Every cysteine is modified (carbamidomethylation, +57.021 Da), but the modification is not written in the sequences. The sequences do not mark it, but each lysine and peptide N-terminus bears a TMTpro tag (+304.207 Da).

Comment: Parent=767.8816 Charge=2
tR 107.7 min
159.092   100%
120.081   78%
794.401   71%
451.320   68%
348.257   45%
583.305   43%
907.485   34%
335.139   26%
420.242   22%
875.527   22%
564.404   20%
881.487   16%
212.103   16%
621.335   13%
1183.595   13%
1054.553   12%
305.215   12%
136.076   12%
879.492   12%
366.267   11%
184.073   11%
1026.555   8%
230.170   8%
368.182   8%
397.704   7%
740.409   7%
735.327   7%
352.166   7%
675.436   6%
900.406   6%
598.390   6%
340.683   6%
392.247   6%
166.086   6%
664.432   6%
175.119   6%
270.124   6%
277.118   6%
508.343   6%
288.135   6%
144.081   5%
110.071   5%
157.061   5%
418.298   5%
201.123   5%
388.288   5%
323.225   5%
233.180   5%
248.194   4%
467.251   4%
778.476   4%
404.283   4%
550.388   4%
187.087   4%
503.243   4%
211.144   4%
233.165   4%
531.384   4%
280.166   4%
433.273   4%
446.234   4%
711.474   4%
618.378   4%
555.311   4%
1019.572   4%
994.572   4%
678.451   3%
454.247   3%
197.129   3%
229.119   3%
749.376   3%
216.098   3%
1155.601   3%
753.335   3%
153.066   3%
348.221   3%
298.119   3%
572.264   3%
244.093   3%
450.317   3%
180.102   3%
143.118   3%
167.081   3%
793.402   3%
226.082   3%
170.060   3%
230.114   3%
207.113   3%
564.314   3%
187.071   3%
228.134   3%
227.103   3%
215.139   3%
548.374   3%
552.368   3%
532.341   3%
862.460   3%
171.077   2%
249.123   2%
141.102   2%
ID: DYPNLFEWF
Match confidence: 0.99
Formula: C70[13C]7H100N12[15N]2O19 | Precursor error: +1.4 ppm | Explained intensity: 47% | Backbone bonds with an ion: 7 of 8 | From protein: Protein disulfide isomerase Creld2 (Creld2, Q4G063) | Location: 108-116 | Species: Rattus norvegicus | Measured neutral mass: 1533.749 Da | Cleavage: one end was not made by the enzyme
Peak assignments: immonium F (120.081) | immonium Y (136.076) | immonium W (159.092) | y1 (166.086) | internal PN (212.103) | internal NL (228.134) | internal FE-CO (249.123) | internal FE (277.118) | whole tag (305.215) | y2 (352.166) | a1 (392.247) | b1 (420.242) | a2 (555.311) | b2 (583.305) | b4 (794.401) | a5 (879.492) | b5 (907.485) | a6 (1026.555) | b6 (1054.553) | a7 (1155.601) | b7 (1183.595)

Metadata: Sample: Rattus norvegicus. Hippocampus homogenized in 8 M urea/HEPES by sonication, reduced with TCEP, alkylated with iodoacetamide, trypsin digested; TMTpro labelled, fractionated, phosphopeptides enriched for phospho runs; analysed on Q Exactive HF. The proteins underwent trypsin digestion. Mass spectrometer: Q Exactive HF.